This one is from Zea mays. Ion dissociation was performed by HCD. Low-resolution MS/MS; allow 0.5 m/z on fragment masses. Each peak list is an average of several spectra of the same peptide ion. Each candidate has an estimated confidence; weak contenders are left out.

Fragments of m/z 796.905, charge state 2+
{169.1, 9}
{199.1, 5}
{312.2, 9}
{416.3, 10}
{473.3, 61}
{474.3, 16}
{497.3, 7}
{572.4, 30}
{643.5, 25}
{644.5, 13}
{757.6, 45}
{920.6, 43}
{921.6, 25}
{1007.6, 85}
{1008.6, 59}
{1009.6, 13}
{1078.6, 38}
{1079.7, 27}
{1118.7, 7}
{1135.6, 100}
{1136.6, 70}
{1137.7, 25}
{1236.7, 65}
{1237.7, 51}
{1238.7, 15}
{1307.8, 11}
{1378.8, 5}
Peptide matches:
1) VDAATGASYNAVGIAGR | 99%
PTMs: none
Elemental formula: C67H109N21O24
Monoisotopic mass: 1591.7954 Da
Bonds covered: 12 of 16
Residues the ladder does not order: V1-D2, I14-R17
Peak annotations:
{169.1, 9} ?
{199.1, 5} ?
{312.2, 9} ?
{416.3, 10} y4
{473.3, 61} y5
{474.3, 16} y5 13C
{497.3, 7} b6-H2O
{572.4, 30} y6
{643.5, 25} y7
{644.5, 13} y7 13C
{757.6, 45} y8
{920.6, 43} y9
{921.6, 25} y9 13C
{1007.6, 85} y10
{1008.6, 59} y10 13C
{1009.6, 13} ?
{1078.6, 38} y11
{1079.7, 27} y11 13C
{1118.7, 7} y12-NH3
{1135.6, 100} y12
{1136.6, 70} y12 13C
{1137.7, 25} ?
{1236.7, 65} y13
{1237.7, 51} y13 13C
{1238.7, 15} ?
{1307.8, 11} y14
{1378.8, 5} y15